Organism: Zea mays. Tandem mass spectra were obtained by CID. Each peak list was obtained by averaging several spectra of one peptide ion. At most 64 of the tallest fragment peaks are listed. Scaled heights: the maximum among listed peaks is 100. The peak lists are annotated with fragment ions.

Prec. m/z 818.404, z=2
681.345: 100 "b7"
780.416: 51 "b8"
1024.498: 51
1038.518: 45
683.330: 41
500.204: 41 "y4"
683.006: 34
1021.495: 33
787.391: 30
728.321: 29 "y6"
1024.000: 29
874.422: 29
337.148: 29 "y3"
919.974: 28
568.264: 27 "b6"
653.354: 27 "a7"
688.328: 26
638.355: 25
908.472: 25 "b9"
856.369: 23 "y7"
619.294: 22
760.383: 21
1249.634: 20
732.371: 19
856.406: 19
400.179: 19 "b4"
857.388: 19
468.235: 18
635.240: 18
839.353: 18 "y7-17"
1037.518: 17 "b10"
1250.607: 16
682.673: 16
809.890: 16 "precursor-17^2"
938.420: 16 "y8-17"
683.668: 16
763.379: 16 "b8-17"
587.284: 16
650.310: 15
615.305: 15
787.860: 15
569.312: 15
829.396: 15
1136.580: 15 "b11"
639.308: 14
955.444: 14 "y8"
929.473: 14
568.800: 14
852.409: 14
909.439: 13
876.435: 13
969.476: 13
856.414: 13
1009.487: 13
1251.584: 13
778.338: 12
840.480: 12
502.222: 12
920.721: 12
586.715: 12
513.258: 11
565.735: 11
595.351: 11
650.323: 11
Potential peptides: {"ANVDPALVQEVYFGN": "99%"}
Monoisotopic mass: 1634.7940 Da; Share of listed intensity explained: 35%; Bond coverage: 8 of 14